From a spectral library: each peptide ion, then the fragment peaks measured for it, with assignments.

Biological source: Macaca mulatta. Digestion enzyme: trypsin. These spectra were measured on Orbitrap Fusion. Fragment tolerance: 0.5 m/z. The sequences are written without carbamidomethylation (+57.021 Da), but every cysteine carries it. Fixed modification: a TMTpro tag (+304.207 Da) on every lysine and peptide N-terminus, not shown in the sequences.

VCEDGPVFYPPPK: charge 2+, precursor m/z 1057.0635
404.27|1
451.35|2 <y1+>
548.36|11 <y2+>
549.36|2 <y2+ M+1>
644.45|1
645.47|14 <y3+>
646.43|2 <y3+ M+1>
693.39|2 <b3+>
741.57|7
742.17|2
742.54|100 <y4+>
743.52|18 <y4+ M+1>
744.08|1
807.54|1
808.43|24 <b4+>
808.90|2
809.41|5
865.50|4 <b5+>
905.57|11 <y5+>
906.58|2 <y5+ M+1>
991.92|2
1024.61|1
1032.70|1
1033.57|1
1034.61|1
1061.54|3 <b7+>
1208.71|18 <b8+>
1209.75|6 <b8+ M+1>
1248.80|3 <y8+>
1252.84|3
1253.78|2
1254.74|1
1304.90|2
1305.79|15 <y9+>
1306.79|5 <y9+ M+1>
1343.78|6 <a9+>
1344.72|2
1353.71|2 <b9-H2O+>
1354.76|2 <b9-H2O+ M+1>
1370.80|4
1371.76|81 <b9+>
1372.71|28 <b9+ M+1>
1373.43|1
1373.80|3
1374.94|2
1420.92|1
1468.79|5 <b10+>
1469.75|1 <b10+ M+1>
1709.96|2
1953.19|1
1954.16|1
1957.17|2
1958.16|2
1959.26|2
Confidence: almost certain

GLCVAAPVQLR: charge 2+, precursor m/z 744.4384
325.21|5
362.26|11 <b1+>
447.37|11 <a2+>
451.29|7
475.33|21 <b2+>
544.34|4
578.32|4
595.35|11 <y5-NH3+>
612.40|51 <y5+>
613.43|7 <y5+ M+1>
635.42|22 <b3+>
636.37|5 <b3+ M+1>
657.41|5
683.45|29 <y6+>
706.48|7 <a4+>
707.59|4
718.01|5
723.48|6
727.42|5
734.48|23 <b4+>
735.42|12
735.97|8
754.49|34 <y7+>
754.94|5
755.59|7
794.18|4
805.53|36 <b5+>
806.60|9 <b5+ M+1>
853.59|22 <y8+>
854.20|5
854.67|4
876.56|91 <b6+>
877.56|13 <b6+ M+1>
878.08|4
925.69|5
943.58|6
1013.63|42 <y9+>
1014.42|13
1014.80|5
1038.65|5
1072.67|13 <b8+>
1126.72|14 <y10+>
1183.80|14 <b9-NH3+>
1184.76|4 <b9-NH3+ M+1>
1200.72|9 <b9+>
1254.70|4
1255.77|6
1256.72|5
1258.77|16
1259.81|6
1313.87|13 <b10+>
1314.80|5 <b10+ M+1>
1325.80|17
1326.84|58
1327.79|45
1328.80|29
1329.76|23
1330.85|99
1331.86|50
1332.41|5
1332.82|100
1333.32|5
1333.80|43
1334.76|10
Confidence: almost certain

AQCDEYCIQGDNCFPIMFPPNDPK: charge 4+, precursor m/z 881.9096
424.16|17
486.30|100 <b2-H2O+ or y6++>
486.81|45
487.31|8
489.18|5
548.41|36 <y2+>
549.41|6 <y2+ M+1>
559.78|18 <y7++>
560.26|7
571.24|6
616.77|4
625.32|7
627.32|12
672.78|5
730.41|12 <y10++>
730.93|8
739.06|5
759.75|6
765.30|6
765.84|5
797.60|5
803.84|5
804.44|6
804.82|17
805.24|15
852.48|5
852.81|6
864.27|8
874.55|11 <y5+>
908.38|5 <b5+>
959.97|5 <b13++>
960.45|9
960.96|5
966.12|4
971.67|21 <y6+>
972.57|12 <y6+ M+1>
988.87|8
998.54|5 <y14++>
999.64|6
1027.04|13 <y15++>
1027.57|10
1028.09|7
1028.66|5
1071.44|5 <b6+>
1082.42|6
1091.45|5
1138.64|9 <b16++ or y17-H2O++>
1139.39|9
1140.51|5
1204.09|5 <b17++>
1204.59|12
1205.14|13
1233.38|5
1269.15|8
1269.59|5
1277.61|16 <b18++>
1278.18|35
1278.61|26
1279.20|15
1279.67|7
1344.58|7 <b8+>
1345.62|8
1472.67|7 <b9+>
1473.67|4 <b9+ M+1>
Confidence: almost certain

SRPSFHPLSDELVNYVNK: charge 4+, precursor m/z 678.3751
451.41|16 <y1+>
459.35|5
522.32|6
548.41|11 <b2+>
557.71|12 <b7++ or b12+++>
562.84|6
564.35|6
565.41|76 <y2+>
566.38|15 <y2+ M+1>
576.84|21
577.36|9 <y7++>
580.39|6
590.73|12
614.97|19
628.75|47 <b14+++>
629.12|25
629.49|8
633.40|21
633.90|8
646.32|7
647.50|13 <y3-NH3+>
661.66|7
663.08|6
664.49|30 <y3+>
665.33|21
666.39|7
669.52|39
672.47|6
683.18|54 <b15+++>
683.87|10
698.49|5
701.04|9
701.54|7
703.35|11
703.77|9
706.78|7
707.29|6
710.53|23
715.42|14
716.09|91 <b16+++ or y16-H2O+++>
716.54|100
717.18|5
724.16|6
747.52|6
754.26|35 <b17+++>
754.91|10
765.16|9
768.50|18
769.46|7
778.49|13
779.53|13
793.62|20
794.08|8
797.73|5
835.52|10
836.01|13 <b12++>
850.43|6
881.72|5
885.48|20 <b13++>
886.02|14
942.61|10 <b14++>
943.09|9
1024.65|7
1155.61|6
Confidence: almost certain

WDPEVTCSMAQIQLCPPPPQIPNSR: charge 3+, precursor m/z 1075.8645
454.83|4 <y8++>
473.25|19 <y4+>
474.10|3 <y4+ M+1>
491.32|3 <b1+>
503.24|3 <y9++>
551.77|35 <y10++>
552.29|24
552.72|5
586.36|8 <y5+>
606.42|5 <b2+>
630.36|11
741.37|5
741.87|4
743.45|3 <y13-H2O++>
805.41|5
811.46|7 <y7+>
861.98|15 <b12++>
862.45|16
862.93|8
908.53|11 <y8+>
909.41|4 <y8+ M+1>
926.01|4 <b13++>
931.55|5 <b5+>
932.63|5
973.99|6
982.59|41 <b14++>
983.03|32
983.58|16
984.47|5
1005.62|10 <y9+>
1017.08|4
1030.71|3
1032.60|6 <b6+>
1056.78|5
1062.42|5
1062.82|4
1088.12|3
1093.57|3
1102.62|100 <y10+>
1103.27|4
1103.72|31
1104.62|10
1115.65|5
1135.14|3
1180.82|4
1241.77|4
1262.66|14 <y11+>
1263.70|9 <y11+ M+1>
1264.66|3
1279.68|4 <b8+>
1377.21|27 <b21++>
1377.71|36
1378.24|20
1378.72|5
1410.62|7 <b9+>
1481.69|7 <b10+>
1503.81|6 <y13+>
1504.94|4 <y13+ M+1>
1609.88|8 <b11+>
1610.80|5 <b11+ M+1>
1722.92|14 <b12+>
1723.99|11 <b12+ M+1>
1964.13|7 <b14+>
1991.16|5
Confidence: almost certain